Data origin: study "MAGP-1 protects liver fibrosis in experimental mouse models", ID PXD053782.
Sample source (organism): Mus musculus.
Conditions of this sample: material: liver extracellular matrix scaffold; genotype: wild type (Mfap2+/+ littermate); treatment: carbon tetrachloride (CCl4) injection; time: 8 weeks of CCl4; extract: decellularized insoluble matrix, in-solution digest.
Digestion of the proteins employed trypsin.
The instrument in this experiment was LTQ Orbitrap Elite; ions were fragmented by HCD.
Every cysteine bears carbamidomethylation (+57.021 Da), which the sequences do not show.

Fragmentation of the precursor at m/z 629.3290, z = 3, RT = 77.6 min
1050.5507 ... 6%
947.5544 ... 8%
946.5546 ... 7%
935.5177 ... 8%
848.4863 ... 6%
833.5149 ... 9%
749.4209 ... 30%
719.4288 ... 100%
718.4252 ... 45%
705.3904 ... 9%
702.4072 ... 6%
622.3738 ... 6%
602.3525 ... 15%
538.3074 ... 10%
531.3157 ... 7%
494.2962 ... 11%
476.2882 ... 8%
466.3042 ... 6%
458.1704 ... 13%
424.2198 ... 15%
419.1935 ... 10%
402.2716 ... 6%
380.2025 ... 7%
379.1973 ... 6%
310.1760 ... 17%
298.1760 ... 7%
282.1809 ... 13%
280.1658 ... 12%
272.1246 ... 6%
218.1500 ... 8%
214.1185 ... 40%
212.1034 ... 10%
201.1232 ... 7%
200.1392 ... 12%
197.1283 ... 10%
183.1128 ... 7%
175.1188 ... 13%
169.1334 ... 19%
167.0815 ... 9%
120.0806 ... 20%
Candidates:
#1 PVPSLPNMDSVFAEAIAK [0.99]
Formula: C85H136N20O26S | Theoretical neutral mass: 1884.9655 Da | Matched intensity: 42% | Cleavages seen: 11 of 17 | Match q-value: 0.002 | Protein match: Peroxisomal bifunctional enzyme (Ehhadh, Q9DBM2) | Position in protein: 200-217 | Organism: Mus musculus | Precursor neutral mass: 1884.965 Da | Stretches of unproven order: P1-V2, P3-L5, P6-N7, A15-I16, A17-K18
Ion assignments: 120.0806 [Imm-F], 169.1334 [a2], 197.1283 [b2], 200.1392 [y2-H2O], 201.1232 [y2-NH3], 218.1500 [y2], 272.1246 [internal AEA], 280.1658 [internal PSL-H2O], 298.1760 [internal PSL], 402.2716 [y4], 419.1935 [internal FAEA], 458.1704 [internal PNMD], 466.3042 [a5], 476.2882 [b5-H2O], 494.2962 [b5], 531.3157 [y5], 602.3525 [y6], 705.3904 [b7], 749.4209 [y7], 848.4863 [y8], 935.5177 [y9], 1050.5507 [y10]